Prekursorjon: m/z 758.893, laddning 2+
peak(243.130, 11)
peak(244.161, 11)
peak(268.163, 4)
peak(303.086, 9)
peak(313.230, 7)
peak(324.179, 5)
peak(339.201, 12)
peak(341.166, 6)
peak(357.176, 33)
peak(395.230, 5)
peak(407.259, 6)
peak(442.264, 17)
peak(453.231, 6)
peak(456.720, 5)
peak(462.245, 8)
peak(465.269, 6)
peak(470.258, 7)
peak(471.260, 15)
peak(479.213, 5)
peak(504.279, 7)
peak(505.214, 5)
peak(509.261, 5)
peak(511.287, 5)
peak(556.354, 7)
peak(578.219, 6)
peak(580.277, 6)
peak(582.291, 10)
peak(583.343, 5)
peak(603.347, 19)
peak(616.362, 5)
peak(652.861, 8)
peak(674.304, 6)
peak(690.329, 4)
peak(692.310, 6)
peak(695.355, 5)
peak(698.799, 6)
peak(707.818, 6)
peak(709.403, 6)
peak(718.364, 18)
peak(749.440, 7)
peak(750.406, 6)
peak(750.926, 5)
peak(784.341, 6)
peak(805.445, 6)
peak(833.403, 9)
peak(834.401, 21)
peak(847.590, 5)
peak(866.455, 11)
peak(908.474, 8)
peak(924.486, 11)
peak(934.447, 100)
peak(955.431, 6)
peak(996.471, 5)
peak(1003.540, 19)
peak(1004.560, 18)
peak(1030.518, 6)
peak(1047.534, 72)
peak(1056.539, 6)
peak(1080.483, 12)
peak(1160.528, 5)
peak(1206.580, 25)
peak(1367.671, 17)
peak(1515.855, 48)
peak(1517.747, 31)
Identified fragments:
y4+	504.279
y5+ +V	603.347
y6+ +D	718.364
y7+ +D	833.403
y8+ +T	934.447
y9+ +L	1047.534
b2+ +LE	243.130
b3+ +N	357.176
b4+ +L	470.258
b5+ +L	583.343
y9-NH3+	1030.518
b4-NH3+	453.231
b9-NH3+	996.471
a4+	442.264
Proposed peptides:
1) LENLLTDDVEISR: 99%
Molecular formula: C64H109N17O25
Protein: Dynein, axonemal, heavy chain 10 (Dnah10, D3YYQ8)
Observed mass: 1515.771 Da
Order taken from the database: L1-E2, E10-R13

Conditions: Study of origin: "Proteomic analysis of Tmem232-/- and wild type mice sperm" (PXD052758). Source organism: Mus musculus. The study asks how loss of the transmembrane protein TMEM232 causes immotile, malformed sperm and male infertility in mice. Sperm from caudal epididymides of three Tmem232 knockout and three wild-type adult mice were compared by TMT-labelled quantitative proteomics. The sample: material: sperm from caudal epididymis; time: 8 weeks old; multiplexed genotypes: Tmem232 knockout and wild type. Enzyme: trypsin. These spectra were measured on timsTOF Pro. Charge deconvolution was applied to those fragments whose charge was readable.